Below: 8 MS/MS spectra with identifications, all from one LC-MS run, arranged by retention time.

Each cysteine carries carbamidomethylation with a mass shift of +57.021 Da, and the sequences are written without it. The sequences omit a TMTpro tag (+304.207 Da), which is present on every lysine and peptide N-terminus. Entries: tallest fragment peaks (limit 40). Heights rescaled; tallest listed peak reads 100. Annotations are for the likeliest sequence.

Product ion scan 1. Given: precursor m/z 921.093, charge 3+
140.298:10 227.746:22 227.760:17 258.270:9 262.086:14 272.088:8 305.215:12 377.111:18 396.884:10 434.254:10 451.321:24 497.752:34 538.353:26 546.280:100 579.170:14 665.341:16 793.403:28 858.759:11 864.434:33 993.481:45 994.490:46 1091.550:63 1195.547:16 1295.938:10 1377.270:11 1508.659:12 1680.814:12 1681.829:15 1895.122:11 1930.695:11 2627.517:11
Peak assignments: 262.086 (internal-NM(ox)), 305.215 (whole tag), 377.111 (internal-DNM(ox)), 451.321 (y1), 497.752 (y6++), 538.353 (y2), 546.280 (y7++), 665.341 (b4), 793.403 (b5), 864.434 (b6), 993.481 (b7), 994.490 (y6), 1091.550 (y7), 1195.547 (b9)
Best candidate: GSSEQAESDNM(ox)DVPPEDDSK
ID confidence: 0.90
Observed mass: 2760.257 Da

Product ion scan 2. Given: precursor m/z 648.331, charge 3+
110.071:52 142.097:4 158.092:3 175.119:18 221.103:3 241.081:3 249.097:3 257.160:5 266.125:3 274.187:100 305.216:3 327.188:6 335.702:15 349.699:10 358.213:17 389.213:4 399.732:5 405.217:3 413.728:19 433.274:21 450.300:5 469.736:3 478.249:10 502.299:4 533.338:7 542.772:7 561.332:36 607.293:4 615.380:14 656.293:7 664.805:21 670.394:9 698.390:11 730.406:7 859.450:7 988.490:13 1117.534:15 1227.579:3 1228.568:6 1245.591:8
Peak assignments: 110.071 (H immonium), 158.092 (y1-NH3), 175.119 (y1), 257.160 (y2-NH3), 266.125 (internal-QH), 274.187 (y2), 305.216 (whole tag), 349.699 (b3++), 389.213 (y3), 405.217 (b4-NH3++), 413.728 (b4++), 433.274 (b1), 469.736 (b5-NH3++), 478.249 (b5++), 502.299 (y4), 533.338 (a2), 542.772 (b6++), 561.332 (b2), 607.293 (b7++), 615.380 (y5), 656.293 (b8-NH3++), 664.805 (b8++), 670.394 (a3), 698.390 (b3), 730.406 (y6), 859.450 (y7), 988.490 (y8), 1117.534 (y9), 1227.579 (y10-H2O), 1228.568 (y10-NH3), 1245.591 (y10)
Best candidate: QQHQEEEDILDVR
ID confidence: 0.99
Observed mass: 1941.971 Da

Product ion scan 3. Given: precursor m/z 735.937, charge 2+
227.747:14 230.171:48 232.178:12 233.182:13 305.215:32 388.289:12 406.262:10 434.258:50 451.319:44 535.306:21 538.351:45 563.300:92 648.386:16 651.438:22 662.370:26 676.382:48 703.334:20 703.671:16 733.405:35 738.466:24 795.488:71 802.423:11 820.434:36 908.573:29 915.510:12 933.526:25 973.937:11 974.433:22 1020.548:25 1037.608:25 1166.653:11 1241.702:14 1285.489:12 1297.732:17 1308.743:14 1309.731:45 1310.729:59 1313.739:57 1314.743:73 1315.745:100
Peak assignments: 305.215 (whole tag), 406.262 (a1), 434.258 (b1), 451.319 (y1), 535.306 (a2), 538.351 (y2), 563.300 (b2), 648.386 (a3), 651.438 (y3), 676.382 (b3), 733.405 (b4), 738.466 (y4), 795.488 (y5), 802.423 (b5-H2O), 820.434 (b5), 908.573 (y6), 915.510 (b6-H2O), 933.526 (b6), 1020.548 (b7), 1037.608 (y7)
Best candidate: EEIGSLSK
ID confidence: 0.99
Observed mass: 1469.859 Da

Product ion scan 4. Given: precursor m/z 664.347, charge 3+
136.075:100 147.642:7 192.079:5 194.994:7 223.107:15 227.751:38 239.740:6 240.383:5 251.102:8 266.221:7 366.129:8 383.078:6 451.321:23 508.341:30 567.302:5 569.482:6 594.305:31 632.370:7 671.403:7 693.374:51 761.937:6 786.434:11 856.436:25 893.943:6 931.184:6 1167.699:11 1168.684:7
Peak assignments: 136.075 (Y immonium), 223.107 (internal-SY-CO), 251.102 (internal-SY), 366.129 (internal-SYD), 451.321 (y1), 508.341 (y2), 594.305 (b3), 671.403 (y3), 693.374 (b4), 786.434 (y4), 856.436 (b5)
Best candidate: SSDVYVSYDYGK
ID confidence: 0.99
Observed mass: 1990.019 Da

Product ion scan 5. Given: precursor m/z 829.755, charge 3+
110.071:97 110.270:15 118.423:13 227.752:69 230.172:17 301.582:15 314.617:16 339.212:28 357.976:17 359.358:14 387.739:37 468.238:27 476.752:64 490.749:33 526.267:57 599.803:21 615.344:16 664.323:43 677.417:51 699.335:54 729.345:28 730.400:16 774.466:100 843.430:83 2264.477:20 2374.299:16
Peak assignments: 110.071 (H immonium), 339.212 (y3++), 387.739 (y4++), 490.749 (b5++), 526.267 (b6++), 599.803 (b7++), 615.344 (b2), 664.323 (b8++), 677.417 (y3), 774.466 (y4), 843.430 (b4)
Best candidate: FYNNHAFEEQEPPEK
ID confidence: 0.99
Observed mass: 2486.243 Da

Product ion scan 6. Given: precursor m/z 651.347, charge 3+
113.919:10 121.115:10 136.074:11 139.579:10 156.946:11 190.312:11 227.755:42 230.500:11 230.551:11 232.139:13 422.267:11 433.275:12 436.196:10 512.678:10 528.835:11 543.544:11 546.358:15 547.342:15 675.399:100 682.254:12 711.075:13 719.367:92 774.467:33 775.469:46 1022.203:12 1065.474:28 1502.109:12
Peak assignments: 433.275 (b2), 546.358 (b3), 675.399 (b4), 719.367 (y7), 774.467 (b5), 1065.474 (y11)
Best candidate: AGLEVLGSSDPTTSASR
ID confidence: 0.90
Observed mass: 1951.019 Da

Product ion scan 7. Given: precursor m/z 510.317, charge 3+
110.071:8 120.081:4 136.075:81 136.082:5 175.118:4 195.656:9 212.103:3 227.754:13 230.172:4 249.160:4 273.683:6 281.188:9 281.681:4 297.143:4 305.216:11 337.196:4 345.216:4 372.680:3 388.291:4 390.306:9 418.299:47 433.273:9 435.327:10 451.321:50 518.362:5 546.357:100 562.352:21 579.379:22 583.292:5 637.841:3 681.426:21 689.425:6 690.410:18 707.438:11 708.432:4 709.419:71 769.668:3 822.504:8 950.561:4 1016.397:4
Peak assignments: 136.075 (Y immonium), 281.681 (y2-NH3++), 305.216 (whole tag), 390.306 (a1), 418.299 (b1), 451.321 (y1), 518.362 (a2), 546.357 (b2), 562.352 (y2-NH3), 579.379 (y2), 681.426 (a3), 689.425 (y3-H2O), 690.410 (y3-NH3), 707.438 (y3), 709.419 (b3), 822.504 (b4), 950.561 (b5)
Best candidate: IQYLQQK
ID confidence: 0.99
Observed mass: 1527.929 Da

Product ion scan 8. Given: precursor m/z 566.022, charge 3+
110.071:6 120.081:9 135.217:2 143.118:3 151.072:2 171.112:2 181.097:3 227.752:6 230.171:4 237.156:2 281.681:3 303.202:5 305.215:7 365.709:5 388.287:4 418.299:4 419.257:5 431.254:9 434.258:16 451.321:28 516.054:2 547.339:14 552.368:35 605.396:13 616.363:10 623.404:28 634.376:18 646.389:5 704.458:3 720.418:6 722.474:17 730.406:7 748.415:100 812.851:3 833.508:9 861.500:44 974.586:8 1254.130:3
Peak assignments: 143.118 (internal-VA-CO), 171.112 (internal-VA), 303.202 (y3-H2O++), 305.215 (whole tag), 434.258 (b1), 451.321 (y1), 547.339 (b2), 552.368 (y2), 605.396 (y3-H2O), 616.363 (b3-H2O), 623.404 (y3), 634.376 (b3), 704.458 (y4-H2O), 720.418 (a4), 722.474 (y4), 730.406 (b4-H2O), 748.415 (b4), 833.508 (a5), 861.500 (b5), 974.586 (b6)
Best candidate: EISNLLVATK
ID confidence: 0.99
Observed mass: 1695.044 Da

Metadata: Organism: Homo sapiens. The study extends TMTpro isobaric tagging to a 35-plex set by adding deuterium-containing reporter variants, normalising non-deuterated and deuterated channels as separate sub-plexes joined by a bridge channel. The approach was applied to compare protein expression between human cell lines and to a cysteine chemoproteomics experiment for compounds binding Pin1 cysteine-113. Recorded for this sample: material: cells. Proteolytic enzyme: trypsin. The method of fragmentation was HCD.